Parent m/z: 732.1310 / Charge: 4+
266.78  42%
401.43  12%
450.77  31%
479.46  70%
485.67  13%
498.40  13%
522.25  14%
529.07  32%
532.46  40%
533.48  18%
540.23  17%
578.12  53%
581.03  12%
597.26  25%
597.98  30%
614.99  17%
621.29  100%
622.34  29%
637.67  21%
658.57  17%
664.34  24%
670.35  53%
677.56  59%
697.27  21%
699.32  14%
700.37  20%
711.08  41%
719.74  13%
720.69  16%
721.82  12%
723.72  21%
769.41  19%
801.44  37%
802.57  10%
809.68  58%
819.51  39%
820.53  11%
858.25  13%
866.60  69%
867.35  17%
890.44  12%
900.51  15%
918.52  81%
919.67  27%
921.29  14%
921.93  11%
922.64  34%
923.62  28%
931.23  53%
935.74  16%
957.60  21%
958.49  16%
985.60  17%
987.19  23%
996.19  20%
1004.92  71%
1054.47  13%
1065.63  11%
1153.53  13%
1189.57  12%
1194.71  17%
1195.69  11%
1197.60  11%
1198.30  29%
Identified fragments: 266.78 (y2++); 479.46 (y6++); 522.25 (b2+); 529.07 (y7++); 532.46 (y2+); 533.48 (y2+ iso1); 540.23 (y11+++); 578.12 (y12+++); 621.29 (b3+ or y13+++); 670.35 (y14+++); 677.56 (y9++); 700.37 (b4-H2O+); 769.41 (y17+++); 809.68 (y11++); 819.51 (b5+); 820.53 (b5+ iso1); 866.60 (y12++); 867.35 (b12++); 900.51 (b6-H2O+); 918.52 (b6+); 919.67 (b6+ iso1); 931.23 (y13++); 935.74 (b13++); 957.60 (y6+); 958.49 (y6+ iso1); 1004.92 (y14++); 1054.47 (y15++); 1065.63 (b7+); 1153.53 (y17++); 1194.71 (b8+); 1195.69 (b8+ iso1); 1197.60 (b18++)
First choice: [TMT6plex]-EYVPTVFENYTC[Carbamidomethyl]HVPVNDK[TMT6plex]R
Estimated probability: 99%
PTMs: a TMT 6/10/11-plex tag on the N-terminus, carbamidomethylation on C12 and a TMT 6/10/11-plex tag on K19
Molecular formula: C126[13C]8H203N31[15N]2O38S
Precursor mass error: +1.8 ppm
Matched intensity: 63%
Bonds covered: 12 of 19
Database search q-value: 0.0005
Source protein: Rho-related protein racB (PAPYR_7074, A0ABQ8UFD9)
Protein positions: 34-53
Neutral mass: 2924.495 Da
Specificity: one end was not made by the enzyme
Order taken from the database: E1-Y2, P4-T5, Y10-T11, P15-D18, K19-R20

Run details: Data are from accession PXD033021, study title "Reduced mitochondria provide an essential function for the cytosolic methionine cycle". The sample under study is from Paratrimastix pyriformis. Sample details: material: cells; tmt channels: differential centrifugation subcellular fractions (LOPIT). The sample was digested using trypsin. Instrument: Orbitrap Fusion, CID. MS2 resolution: low (0.5 m/z tolerance).